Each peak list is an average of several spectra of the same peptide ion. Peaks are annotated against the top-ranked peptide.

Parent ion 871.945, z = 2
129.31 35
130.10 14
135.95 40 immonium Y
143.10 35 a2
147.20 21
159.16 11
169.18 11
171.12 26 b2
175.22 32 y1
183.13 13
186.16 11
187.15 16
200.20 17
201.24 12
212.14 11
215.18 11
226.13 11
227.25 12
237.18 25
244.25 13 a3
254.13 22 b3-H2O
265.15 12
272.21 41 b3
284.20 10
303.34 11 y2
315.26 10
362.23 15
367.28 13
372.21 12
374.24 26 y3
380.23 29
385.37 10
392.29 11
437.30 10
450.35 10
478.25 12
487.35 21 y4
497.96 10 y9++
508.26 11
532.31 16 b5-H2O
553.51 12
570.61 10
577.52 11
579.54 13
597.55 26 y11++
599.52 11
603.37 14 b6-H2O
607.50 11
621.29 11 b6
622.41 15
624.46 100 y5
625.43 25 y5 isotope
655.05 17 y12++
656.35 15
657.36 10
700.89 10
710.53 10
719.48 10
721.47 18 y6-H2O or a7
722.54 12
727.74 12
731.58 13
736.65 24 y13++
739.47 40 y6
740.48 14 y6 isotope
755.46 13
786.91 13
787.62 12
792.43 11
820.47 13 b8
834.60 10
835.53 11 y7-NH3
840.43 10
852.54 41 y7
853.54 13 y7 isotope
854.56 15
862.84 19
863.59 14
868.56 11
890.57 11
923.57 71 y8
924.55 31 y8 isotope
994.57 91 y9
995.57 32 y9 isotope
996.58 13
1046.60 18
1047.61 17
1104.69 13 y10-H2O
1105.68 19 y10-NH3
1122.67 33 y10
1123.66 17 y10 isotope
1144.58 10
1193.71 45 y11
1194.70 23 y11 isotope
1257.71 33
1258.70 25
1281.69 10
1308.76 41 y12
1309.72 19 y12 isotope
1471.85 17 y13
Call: GITYDAQAALDHLAQR
Conf.: 0.99
Chemical formula: C75H119N23O25; Share of listed intensity explained: 57%; Stretches of unproven order: G1-I2

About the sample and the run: The sample was prepared from Zea mays. Fragment ions were generated by HCD. Fragment m/z values are accurate only to about 0.5.